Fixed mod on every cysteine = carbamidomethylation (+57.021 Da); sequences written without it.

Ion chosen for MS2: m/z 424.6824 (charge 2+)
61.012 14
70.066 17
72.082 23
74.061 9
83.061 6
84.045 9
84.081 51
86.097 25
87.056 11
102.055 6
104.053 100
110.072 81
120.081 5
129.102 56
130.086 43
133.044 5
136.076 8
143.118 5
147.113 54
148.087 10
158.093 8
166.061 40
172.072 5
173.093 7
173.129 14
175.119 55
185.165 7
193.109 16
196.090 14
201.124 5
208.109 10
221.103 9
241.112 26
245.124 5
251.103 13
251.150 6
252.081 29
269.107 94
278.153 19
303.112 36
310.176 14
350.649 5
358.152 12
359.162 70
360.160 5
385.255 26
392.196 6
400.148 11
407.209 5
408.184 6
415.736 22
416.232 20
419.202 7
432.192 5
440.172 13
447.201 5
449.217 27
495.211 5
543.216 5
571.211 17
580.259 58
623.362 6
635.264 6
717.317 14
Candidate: MHMGNMK, probability 99%
Formula: C33H57N11O9S3
Monoisotopic mass: 847.3503 Da
Error: -0.0 ppm
Cleavages seen: 6 of 6
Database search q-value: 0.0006
What each peak is: 84.08 is immonium K-NH3 | 87.06 is immonium N | 104.05 is immonium M | 110.07 is immonium H | 129.10 is y1-H2O | 130.09 is y1-NH3 | 147.11 is y1 | 172.07 is GN internal | 241.11 is a2 | 269.11 is b2 | 278.15 is y2 | 303.11 is MGN internal | 350.65 is y6-NH3²⁺ | 359.16 is y6²⁺ | 392.20 is y3 | 400.15 is b3 | 432.19 is y4-NH3 | 440.17 is HMGN internal | 449.22 is y4 | 543.22 is a5 | 571.21 is b5 | 580.26 is y5 | 717.32 is y6

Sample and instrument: The enzyme used for digestion was trypsin. The spectra were recorded with HCD fragmentation.